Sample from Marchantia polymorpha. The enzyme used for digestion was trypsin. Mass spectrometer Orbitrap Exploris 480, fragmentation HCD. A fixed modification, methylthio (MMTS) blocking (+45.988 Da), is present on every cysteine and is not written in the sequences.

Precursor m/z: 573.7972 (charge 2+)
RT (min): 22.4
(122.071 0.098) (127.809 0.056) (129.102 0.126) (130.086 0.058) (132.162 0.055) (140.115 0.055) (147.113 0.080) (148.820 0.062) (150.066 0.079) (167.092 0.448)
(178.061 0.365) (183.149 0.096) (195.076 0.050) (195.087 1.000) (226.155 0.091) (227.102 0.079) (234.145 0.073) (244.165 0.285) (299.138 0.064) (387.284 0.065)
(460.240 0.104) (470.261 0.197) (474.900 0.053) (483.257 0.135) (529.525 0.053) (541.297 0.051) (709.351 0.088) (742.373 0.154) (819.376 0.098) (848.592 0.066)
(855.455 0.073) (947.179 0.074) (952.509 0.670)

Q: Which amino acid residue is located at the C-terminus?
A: Lysine (K).

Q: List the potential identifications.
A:
- GHPLSNAPEPK (0.99)

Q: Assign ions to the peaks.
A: {"147.113": "y1 +K", "244.165": "y2 +P", "470.261": "y4 +PE", "541.297": "y5 +A", "742.373": "y7 +SN", "855.455": "y8 +L", "952.509": "y9 +P", "195.087": "b2 +GH", "129.102": "y1-18", "130.086": "y1-17", "226.155": "y2-18", "167.092": "a2", "227.102": "internal-PE", "483.257": "internal-PLSNA"}

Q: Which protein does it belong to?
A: Ribosome biogenesis protein BOP1 homolog (AXG93_1658s1000, A0A176WMT8), residues 274 to 284.

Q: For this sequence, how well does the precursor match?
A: m/z (calc) = 573.7987; error = -2.7 ppm.

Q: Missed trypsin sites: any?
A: Missed sites: 0.

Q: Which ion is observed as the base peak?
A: m/z 195.087 = b2; the first 2 residues (GH), charge 1+.